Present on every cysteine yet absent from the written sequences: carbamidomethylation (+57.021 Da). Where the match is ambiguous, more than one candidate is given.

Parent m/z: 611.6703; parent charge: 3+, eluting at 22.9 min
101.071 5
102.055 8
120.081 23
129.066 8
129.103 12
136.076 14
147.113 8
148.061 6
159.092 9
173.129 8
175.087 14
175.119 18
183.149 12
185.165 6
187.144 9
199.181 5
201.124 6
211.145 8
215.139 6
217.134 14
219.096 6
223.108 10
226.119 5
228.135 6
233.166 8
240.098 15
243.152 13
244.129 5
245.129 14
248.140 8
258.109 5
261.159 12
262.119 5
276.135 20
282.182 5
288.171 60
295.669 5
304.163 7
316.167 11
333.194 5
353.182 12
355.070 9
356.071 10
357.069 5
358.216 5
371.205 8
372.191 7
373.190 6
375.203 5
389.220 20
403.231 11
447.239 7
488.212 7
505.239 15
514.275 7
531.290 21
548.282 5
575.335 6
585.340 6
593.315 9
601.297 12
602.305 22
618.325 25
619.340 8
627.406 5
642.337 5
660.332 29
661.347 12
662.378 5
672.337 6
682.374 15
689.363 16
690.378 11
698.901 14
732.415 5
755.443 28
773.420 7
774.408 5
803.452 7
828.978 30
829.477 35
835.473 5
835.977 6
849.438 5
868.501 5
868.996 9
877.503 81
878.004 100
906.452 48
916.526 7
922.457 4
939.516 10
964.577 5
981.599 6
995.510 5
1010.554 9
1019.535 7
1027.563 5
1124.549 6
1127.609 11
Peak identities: y1+ +K = 147.113, y2+ +N = 261.159, y3+ +W = 447.239, y4+ +K = 575.335, y4++ = 288.171, y6+ +LD = 803.452, y7+ +L = 916.526, y11++ = 682.374, b2+ +EQ = 258.109, y1-H2O+ = 129.103, y2-NH3+ = 244.129, y8-NH3+ = 1027.563, y8-NH3++ = 514.275, b2-H2O+ = 240.098, b3-H2O+ = 353.182, b6-H2O+ = 672.337, a1+ = 102.055, imm Q = 101.071, imm Y = 136.076, imm W = 159.092
Assignment: EQLVGYVQLLDKWNK (confidence 0.99)
Modifications: none; Elemental formula: C85H133N21O24; Theoretical neutral mass: 1831.9832 Da; Mass error: +3.2 ppm; Bond coverage: 8 of 14; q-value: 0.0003; Protein's organism: Vibrio cholerae; Residues the ladder does not order: E1-Q2, L3-V4, G5-Q8, L10-D11

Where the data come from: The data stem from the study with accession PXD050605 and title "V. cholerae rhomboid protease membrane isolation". The sample was sourced from Vibrio cholerae O1 biovar El Tor str. N16961. Experimental condition: strain: N16961; material: membrane fraction; fraction: gel band 10. Digestion protease: trypsin. The mass spectrometer used for acquisition was Orbitrap Fusion Lumos.